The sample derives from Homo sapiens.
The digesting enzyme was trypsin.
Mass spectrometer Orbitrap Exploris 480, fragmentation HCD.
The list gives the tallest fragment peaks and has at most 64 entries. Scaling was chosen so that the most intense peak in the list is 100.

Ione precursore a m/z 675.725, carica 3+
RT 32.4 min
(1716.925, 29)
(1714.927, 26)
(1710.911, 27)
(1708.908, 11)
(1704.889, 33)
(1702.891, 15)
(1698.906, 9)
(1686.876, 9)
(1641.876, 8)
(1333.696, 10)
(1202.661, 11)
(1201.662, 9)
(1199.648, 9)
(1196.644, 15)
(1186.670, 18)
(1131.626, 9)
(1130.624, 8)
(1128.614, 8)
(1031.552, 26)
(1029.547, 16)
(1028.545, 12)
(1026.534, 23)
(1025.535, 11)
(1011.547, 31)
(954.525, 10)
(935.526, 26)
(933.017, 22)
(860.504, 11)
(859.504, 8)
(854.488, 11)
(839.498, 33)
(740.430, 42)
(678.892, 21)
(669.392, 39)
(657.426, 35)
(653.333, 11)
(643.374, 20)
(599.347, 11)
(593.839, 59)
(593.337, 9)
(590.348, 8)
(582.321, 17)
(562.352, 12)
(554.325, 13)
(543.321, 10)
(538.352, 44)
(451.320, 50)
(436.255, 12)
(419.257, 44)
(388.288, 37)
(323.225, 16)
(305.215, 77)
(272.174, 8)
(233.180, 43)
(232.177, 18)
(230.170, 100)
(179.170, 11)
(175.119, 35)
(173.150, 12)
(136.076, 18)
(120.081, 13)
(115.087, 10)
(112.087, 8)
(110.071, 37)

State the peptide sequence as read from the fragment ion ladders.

The 3+ precursor at m/z 675.725 corresponds to a neutral mass of 2024.153 Da.

Take water plus a proton (19.018) as the start and read the y series from the C-terminus:
y1 451.320: +432.302 = K(+304.21)
y2 538.352: +87.032 = S
y3 669.392: +131.040 = M
y4 740.430: +71.038 = A
y5 839.498: +99.068 = V
y6 954.525: +115.027 = D
y7 1011.547: +57.022 = G
Taking the last y ion from MH+ leaves 1013.61 = residues not identified by this step

b series | from N-terminus | start H+ (1.007):
b1 419.257: +418.250 = N with the terminal +304.21
b2 582.321: +163.064 = Y
b 1186.670: +604.349 = residues not identified by this step

From b 582.321, y 1011.547 and the neutral mass: 432.30 = K(+304.21)

The peptide in the match is [TMTpro]-NYK[TMTpro]GDVAMSK[TMTpro], at 2024.155 Da by calculation.

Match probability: 99%
Labelled peaks: 136.076 -> Imm-Y, 305.215 -> whole tag, 419.257 -> b(1), 451.320 -> y(1), 538.352 -> y(2), 554.325 -> a(2), 582.321 -> b(2), 593.839 -> b(5)++, 643.374 -> b(6)++, 669.392 -> y(3), 678.892 -> b(7)++, 740.430 -> y(4), 839.498 -> y(5), 954.525 -> y(6), 1011.547 -> y(7), 1186.670 -> b(5)